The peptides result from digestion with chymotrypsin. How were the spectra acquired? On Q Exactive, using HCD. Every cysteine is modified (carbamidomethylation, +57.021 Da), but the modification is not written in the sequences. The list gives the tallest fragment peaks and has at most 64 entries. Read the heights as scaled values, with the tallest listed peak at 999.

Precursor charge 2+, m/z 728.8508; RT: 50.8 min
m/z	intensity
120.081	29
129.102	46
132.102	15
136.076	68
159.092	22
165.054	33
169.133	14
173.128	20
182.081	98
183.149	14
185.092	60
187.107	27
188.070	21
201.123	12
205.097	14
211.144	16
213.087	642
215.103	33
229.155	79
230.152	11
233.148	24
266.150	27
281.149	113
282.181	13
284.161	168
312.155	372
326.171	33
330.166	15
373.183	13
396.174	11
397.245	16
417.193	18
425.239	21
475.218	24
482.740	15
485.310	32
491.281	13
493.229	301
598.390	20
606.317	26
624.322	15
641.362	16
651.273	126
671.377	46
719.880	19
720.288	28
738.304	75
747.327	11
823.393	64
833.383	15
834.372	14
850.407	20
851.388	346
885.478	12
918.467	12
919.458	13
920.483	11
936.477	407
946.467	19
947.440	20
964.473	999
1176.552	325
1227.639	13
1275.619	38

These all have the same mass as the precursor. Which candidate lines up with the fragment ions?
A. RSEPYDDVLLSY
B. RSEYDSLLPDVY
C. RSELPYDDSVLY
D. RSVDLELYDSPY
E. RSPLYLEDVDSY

B: RSEYDSLLPDVY. b and y ions that find a matching peak: 3 for A, 13 for B, 3 for C, 2 for D and 2 for E.

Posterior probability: 99%
Fragment ions: b8 = 964.473 | internal PD = 213.087 | a8 = 936.477 | internal PDV = 312.155 | b7 = 851.388 | b10 = 1176.552 | y4 = 493.229 | b5 = 651.273 | y2 = 281.149 | y1 = 182.081 | b6 = 738.304 | immonium Y = 136.076 | a7 = 823.393 | internal PD-28 = 185.092 | b11 = 1275.619 | internal LPD = 326.171 | internal DV = 215.103 | b6-18 = 720.288 | internal DV-28 = 187.107 | y5 = 606.317 | y4-18 = 475.218 | internal LPDV = 425.239 | internal SL-28 = 173.128 | b8-17 = 947.440 | b8-18 = 946.467 | b7-18^2 = 417.193 | internal LP = 211.144 | b7-18 = 833.383 | b8^2 = 482.740 | internal LP-28 = 183.149 | b3 = 373.183 | internal SL = 201.123 | y3 = 396.174